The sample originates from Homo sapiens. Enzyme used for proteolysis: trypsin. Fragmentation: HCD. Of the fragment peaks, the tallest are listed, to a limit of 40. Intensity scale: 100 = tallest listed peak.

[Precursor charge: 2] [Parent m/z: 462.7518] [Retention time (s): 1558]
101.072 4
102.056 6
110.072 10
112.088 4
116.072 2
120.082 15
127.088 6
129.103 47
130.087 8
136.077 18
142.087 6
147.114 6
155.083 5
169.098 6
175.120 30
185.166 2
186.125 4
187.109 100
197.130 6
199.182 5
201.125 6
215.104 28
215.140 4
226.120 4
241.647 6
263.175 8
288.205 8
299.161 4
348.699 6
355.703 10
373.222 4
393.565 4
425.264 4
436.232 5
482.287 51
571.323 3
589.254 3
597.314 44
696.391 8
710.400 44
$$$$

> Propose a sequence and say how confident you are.
DVLDGHLR
Confidence: 99%

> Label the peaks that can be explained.
175.120 = y(1), 288.205 = y(2), 425.264 = y(3), 482.287 = y(4), 241.647 = y(4)++, 597.314 = y(5), 299.161 = y(5)++, 710.400 = y(6), 355.703 = y(6)++, 215.104 = b(2), 187.109 = a(2), 110.072 = immonium H, 112.088 = immonium R-NH3